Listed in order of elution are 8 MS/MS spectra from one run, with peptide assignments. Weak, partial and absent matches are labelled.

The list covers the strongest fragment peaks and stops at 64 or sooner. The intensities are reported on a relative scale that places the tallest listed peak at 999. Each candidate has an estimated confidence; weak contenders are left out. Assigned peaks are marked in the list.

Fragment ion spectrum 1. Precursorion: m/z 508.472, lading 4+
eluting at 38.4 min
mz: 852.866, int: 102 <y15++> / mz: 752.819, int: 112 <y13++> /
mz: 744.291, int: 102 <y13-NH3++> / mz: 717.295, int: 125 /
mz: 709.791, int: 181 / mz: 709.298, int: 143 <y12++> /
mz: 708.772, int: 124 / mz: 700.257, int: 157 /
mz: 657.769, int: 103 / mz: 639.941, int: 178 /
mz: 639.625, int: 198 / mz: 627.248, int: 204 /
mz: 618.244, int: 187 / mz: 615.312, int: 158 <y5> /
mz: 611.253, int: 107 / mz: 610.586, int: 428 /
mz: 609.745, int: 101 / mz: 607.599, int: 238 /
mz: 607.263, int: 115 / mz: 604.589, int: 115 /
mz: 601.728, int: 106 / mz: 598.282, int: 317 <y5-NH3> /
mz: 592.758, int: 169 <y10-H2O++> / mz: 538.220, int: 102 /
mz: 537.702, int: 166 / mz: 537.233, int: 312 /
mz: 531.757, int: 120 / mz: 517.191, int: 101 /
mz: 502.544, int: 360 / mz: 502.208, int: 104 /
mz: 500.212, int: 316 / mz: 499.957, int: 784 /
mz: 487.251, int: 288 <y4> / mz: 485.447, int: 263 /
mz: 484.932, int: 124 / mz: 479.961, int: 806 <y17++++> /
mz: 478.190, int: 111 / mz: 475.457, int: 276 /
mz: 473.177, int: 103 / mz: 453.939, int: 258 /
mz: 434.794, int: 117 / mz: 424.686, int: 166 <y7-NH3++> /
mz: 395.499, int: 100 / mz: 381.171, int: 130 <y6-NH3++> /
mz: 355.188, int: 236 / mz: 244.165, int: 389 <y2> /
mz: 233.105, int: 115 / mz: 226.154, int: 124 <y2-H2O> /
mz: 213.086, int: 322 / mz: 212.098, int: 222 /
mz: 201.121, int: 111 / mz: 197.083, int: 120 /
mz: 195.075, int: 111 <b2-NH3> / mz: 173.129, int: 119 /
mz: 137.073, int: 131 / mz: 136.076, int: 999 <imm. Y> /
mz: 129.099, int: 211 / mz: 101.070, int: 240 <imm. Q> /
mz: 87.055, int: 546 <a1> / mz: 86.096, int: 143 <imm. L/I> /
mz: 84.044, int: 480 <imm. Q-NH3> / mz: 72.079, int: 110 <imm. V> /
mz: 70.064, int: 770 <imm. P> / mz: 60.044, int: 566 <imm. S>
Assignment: NPDSLSSQEAVSYQDQPK plus a calcium ion in place of two protons (+37.947 Da), site not determined - low, 40%

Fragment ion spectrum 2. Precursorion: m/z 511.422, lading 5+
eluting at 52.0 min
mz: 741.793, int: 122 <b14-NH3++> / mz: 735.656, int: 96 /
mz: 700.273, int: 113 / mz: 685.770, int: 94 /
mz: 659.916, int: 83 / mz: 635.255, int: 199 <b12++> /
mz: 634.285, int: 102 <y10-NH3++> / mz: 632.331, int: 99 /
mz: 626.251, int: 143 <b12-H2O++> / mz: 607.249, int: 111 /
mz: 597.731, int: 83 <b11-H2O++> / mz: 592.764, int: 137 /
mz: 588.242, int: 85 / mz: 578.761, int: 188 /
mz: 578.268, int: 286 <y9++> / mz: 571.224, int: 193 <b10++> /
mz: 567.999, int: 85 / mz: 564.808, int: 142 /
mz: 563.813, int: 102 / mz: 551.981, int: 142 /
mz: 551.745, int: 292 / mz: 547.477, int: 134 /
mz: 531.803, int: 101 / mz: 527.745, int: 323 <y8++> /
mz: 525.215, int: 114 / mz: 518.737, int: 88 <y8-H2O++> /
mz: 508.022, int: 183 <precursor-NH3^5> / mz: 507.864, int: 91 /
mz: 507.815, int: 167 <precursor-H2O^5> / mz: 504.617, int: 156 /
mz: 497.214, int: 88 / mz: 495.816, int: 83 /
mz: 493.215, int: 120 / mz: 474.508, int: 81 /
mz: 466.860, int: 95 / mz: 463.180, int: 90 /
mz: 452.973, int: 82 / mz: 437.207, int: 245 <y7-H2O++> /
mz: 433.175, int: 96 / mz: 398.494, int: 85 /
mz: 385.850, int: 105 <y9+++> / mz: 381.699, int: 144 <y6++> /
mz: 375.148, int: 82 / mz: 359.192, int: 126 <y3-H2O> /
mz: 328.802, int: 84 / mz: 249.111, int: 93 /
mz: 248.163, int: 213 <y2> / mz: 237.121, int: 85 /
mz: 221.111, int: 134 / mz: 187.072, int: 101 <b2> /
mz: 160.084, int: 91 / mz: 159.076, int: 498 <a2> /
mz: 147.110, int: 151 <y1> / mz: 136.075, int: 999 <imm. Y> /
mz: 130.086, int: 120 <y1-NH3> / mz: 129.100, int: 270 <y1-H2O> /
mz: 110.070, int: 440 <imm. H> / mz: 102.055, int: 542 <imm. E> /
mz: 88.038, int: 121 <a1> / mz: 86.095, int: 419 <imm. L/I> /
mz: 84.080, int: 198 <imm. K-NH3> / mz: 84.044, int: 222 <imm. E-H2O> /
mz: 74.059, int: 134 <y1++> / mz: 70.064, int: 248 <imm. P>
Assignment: DAYPDKGNLEAGETYEHTFETK plus a calcium ion in place of two protons (+37.947 Da), site not determined - low, 40%

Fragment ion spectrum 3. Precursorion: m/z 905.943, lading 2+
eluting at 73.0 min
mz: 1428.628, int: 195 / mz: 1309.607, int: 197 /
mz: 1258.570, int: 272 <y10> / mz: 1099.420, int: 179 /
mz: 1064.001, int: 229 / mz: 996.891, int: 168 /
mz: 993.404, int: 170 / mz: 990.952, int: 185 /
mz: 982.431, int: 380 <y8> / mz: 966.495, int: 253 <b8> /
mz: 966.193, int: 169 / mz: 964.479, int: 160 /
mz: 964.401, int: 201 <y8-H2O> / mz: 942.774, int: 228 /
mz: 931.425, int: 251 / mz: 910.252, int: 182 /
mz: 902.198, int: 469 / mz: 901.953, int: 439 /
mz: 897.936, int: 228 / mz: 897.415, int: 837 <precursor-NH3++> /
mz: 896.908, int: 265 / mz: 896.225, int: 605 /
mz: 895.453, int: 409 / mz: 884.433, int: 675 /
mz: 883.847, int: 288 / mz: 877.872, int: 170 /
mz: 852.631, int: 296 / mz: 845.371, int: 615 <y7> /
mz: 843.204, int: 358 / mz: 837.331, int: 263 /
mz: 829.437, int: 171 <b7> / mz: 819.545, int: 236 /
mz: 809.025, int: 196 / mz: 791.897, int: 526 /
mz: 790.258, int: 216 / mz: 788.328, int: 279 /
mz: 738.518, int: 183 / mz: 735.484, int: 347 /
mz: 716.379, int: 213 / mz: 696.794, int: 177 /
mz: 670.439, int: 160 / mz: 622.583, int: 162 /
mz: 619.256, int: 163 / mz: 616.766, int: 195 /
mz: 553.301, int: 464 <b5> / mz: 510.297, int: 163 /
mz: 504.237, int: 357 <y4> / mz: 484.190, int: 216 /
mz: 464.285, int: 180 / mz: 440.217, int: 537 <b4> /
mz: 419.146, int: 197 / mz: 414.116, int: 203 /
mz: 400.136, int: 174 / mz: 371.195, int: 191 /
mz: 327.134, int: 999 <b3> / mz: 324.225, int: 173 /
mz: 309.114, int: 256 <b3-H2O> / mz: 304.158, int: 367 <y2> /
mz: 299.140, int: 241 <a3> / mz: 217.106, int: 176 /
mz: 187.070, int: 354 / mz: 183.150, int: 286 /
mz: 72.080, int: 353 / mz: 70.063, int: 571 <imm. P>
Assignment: (+43.01)-GEPLLYLHPEDAEER - medium, 80%

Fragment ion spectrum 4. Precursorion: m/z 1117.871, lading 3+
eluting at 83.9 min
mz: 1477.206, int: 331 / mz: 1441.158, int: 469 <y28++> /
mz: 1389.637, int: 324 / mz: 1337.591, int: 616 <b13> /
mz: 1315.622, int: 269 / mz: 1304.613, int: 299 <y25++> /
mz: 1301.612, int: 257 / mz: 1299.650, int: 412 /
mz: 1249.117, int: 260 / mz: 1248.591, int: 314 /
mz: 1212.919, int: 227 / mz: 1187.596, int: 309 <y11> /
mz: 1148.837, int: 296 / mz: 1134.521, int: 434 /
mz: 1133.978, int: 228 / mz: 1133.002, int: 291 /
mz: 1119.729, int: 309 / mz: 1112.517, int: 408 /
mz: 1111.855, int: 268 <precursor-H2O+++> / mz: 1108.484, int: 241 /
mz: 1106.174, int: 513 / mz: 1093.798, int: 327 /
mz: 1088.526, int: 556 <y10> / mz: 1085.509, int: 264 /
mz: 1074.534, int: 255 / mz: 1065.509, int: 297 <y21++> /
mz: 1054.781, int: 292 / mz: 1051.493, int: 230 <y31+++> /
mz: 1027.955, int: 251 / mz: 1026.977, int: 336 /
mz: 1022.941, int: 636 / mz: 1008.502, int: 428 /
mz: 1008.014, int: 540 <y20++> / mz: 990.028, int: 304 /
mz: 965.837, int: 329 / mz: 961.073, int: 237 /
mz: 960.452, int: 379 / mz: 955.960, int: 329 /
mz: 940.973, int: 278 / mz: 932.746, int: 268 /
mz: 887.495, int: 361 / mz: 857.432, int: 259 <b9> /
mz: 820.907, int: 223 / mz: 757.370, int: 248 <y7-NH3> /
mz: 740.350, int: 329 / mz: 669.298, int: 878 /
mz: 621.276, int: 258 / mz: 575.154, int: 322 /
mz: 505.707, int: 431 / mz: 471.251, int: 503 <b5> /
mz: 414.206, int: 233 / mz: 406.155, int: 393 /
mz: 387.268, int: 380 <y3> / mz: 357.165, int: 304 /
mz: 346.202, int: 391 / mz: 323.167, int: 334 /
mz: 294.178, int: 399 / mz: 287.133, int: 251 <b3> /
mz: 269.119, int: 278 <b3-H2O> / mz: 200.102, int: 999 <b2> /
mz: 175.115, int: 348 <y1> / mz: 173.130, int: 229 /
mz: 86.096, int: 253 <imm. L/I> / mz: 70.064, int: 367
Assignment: AQSLASGELDIVDGLGAQSSVQVENASNADLVR plus a calcium ion in place of two protons (+37.947 Da), site not determined - low, 40%

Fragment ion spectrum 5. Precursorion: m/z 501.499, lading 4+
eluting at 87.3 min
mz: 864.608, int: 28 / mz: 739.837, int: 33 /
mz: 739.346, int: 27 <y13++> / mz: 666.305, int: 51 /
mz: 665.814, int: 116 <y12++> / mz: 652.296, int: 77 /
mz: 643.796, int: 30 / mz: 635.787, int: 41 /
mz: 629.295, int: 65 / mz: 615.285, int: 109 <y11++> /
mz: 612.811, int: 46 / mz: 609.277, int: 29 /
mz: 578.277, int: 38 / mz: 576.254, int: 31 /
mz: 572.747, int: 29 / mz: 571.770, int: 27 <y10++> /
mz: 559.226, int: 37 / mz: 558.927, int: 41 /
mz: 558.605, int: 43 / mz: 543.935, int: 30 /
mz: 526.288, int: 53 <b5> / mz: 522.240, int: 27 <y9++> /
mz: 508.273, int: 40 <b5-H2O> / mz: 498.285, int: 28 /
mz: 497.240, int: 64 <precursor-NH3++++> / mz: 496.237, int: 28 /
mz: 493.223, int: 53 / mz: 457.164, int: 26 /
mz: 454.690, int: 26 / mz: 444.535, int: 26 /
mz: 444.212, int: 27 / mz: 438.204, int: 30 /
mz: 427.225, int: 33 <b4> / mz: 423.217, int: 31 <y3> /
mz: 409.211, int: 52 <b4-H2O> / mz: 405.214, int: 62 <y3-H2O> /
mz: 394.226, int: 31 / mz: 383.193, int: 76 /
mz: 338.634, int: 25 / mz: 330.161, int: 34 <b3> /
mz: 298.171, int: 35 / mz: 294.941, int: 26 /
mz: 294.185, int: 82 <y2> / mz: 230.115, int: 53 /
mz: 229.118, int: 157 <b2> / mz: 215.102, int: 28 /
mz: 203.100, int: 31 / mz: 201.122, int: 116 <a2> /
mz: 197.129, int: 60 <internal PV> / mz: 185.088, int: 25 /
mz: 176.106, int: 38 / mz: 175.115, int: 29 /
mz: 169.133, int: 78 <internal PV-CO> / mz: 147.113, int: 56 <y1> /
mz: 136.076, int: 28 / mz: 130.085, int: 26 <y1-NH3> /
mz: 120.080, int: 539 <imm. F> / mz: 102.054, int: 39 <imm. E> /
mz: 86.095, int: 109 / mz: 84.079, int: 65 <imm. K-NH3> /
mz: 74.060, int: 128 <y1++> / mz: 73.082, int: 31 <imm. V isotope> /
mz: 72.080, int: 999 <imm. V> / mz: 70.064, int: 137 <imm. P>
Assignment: VETPVFTSVGNVVNDEFK with a sodium ion in place of a proton (+21.982 Da); the site is not settled - fairly high, 90%

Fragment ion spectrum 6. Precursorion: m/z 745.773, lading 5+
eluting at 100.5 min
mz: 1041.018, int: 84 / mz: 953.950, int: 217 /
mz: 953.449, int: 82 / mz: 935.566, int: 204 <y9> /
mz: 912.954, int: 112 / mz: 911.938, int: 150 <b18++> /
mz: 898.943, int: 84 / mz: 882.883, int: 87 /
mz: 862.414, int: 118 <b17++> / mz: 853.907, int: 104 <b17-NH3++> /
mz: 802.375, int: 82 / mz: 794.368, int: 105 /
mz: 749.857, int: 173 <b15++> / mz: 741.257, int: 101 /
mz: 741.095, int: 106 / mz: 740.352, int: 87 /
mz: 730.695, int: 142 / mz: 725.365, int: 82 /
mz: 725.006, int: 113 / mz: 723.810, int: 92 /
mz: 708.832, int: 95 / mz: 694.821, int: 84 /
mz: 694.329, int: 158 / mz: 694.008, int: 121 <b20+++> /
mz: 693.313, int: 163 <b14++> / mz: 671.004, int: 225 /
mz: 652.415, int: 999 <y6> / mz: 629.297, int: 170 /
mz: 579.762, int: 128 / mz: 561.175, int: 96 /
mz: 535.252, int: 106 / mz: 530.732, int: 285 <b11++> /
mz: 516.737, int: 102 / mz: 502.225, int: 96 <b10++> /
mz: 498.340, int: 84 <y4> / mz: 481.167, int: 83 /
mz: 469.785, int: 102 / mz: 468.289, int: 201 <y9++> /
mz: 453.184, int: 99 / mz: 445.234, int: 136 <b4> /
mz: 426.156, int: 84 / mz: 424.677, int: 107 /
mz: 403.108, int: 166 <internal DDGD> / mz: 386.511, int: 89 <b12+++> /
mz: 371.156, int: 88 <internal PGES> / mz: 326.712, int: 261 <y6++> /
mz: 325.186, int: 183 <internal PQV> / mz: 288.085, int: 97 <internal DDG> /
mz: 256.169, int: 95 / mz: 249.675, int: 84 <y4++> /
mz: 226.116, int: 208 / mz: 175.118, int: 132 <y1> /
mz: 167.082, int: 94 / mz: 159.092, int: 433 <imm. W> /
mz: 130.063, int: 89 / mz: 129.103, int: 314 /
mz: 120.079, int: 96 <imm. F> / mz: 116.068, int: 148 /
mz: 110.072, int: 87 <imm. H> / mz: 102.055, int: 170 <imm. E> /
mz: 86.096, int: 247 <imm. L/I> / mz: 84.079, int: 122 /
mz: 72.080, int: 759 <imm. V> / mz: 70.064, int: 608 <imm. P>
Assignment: HAVHPGESMGGPVELPQVWAFSADDGDPSVPGPILR isolated at M+3 - fairly high, 90%
Calculated monoisotopic mass: 3720.7995 Da | Residues whose order the peaks leave open: H1-H4, P5-G10, V13-E14, P16-Q17, W19-A20, F21-D27, P28-V30, P31-G32, P33-L35

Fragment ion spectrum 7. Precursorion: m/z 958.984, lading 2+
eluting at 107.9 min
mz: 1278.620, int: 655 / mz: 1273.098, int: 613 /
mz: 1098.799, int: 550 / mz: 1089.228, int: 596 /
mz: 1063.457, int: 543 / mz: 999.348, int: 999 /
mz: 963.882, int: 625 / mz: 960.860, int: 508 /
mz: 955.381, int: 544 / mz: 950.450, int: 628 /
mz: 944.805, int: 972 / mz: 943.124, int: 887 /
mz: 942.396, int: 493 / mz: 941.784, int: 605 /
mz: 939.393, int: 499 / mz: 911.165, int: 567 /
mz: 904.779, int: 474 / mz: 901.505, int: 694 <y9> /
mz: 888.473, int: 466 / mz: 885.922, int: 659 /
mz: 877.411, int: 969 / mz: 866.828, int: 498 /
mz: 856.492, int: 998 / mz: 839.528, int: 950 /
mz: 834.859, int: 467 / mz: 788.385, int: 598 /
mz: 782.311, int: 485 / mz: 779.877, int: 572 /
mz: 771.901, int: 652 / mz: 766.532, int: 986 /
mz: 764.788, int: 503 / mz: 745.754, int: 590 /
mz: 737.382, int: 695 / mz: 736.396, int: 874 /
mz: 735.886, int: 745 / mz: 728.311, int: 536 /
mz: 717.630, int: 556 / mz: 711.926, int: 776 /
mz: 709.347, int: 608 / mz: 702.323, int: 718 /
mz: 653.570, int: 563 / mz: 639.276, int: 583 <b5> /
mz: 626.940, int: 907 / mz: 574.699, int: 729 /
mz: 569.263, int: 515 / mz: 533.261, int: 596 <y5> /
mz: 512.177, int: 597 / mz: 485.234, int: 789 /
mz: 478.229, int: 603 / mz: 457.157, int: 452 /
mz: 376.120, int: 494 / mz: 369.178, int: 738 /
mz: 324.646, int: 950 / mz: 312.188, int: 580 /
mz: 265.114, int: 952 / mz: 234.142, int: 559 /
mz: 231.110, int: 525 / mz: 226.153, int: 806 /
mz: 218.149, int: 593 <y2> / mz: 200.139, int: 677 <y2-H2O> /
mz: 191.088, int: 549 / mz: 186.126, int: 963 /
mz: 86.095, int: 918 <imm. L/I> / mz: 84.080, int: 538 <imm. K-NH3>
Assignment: AFYEQLLEGLVVGEEAK and a sodium ion in place of a proton (+21.982 Da), position not fixed by the fragments - very low, 35%

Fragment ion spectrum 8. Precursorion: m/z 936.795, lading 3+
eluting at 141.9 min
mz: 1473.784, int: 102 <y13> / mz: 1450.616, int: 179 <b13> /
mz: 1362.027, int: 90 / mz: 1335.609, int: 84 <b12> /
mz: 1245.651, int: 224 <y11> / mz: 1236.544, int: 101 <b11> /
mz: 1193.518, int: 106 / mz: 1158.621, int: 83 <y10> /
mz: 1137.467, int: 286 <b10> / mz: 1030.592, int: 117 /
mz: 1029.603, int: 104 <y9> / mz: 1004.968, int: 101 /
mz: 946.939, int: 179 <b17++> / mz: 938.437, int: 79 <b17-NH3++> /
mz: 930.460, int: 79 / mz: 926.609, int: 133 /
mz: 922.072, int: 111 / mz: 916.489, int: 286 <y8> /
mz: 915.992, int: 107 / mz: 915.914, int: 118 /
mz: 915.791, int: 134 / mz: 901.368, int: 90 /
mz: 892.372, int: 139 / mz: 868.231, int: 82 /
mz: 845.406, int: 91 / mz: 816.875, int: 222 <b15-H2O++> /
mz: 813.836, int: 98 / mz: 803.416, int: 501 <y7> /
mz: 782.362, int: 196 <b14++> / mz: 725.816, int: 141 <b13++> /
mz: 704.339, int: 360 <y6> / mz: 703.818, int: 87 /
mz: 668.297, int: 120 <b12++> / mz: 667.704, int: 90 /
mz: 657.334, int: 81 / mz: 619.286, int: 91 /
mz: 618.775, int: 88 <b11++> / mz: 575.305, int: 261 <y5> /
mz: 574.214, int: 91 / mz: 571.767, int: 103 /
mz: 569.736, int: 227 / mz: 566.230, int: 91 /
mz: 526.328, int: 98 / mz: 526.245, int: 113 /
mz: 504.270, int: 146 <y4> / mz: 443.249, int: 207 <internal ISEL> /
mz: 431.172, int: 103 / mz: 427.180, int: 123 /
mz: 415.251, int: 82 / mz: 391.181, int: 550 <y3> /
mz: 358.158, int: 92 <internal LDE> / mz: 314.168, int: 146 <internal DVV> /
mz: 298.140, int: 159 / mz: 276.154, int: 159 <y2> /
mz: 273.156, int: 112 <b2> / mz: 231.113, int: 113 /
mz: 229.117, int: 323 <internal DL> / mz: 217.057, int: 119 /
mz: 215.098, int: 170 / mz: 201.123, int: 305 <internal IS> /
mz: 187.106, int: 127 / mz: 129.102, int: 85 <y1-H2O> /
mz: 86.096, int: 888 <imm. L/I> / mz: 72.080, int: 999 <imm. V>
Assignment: K(+43.01)TGGYEDDLDVVDISELIVEALDEK - low, 55% / (+43.01)-KTGGYEDDLDVVDISELIVEALDEK - very low, 10%

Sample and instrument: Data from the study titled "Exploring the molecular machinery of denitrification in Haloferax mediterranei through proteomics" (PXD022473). The material is from Haloferax mediterranei ATCC 33500. The sample was digested using trypsin. Fragmentation technique: CID.